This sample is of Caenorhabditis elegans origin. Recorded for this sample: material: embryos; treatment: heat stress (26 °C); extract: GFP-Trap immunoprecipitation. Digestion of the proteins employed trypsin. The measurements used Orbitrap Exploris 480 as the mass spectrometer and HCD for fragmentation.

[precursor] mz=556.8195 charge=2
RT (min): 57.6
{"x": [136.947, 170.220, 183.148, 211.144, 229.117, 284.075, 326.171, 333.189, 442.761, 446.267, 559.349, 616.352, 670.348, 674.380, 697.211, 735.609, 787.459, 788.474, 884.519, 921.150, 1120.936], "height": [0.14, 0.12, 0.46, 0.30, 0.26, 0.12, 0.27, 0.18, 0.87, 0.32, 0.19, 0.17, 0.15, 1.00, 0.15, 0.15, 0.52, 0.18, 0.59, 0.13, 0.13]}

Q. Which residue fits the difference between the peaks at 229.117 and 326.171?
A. Observed 97.054, residue mass 97.053, matched to proline (P).

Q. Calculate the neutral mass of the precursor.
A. 1111.624 Da, found by subtracting 1.00728 from the m/z and multiplying the difference by 2.

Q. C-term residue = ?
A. That is arginine (R).

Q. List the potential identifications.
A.
* LDPLDLLASR [confident]

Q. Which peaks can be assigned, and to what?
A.
183.15,int PL-CO
211.14,int PL
229.12,b2
326.17,b3
333.19,y3
442.76,y8++
446.27,y4
559.35,y5
674.38,y6
787.46,y7
884.52,y8

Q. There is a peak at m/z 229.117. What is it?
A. That's b2 at m/z 229.117, in other words the first 2 residues (LD), charge 1+.

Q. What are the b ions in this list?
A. b2 and b3.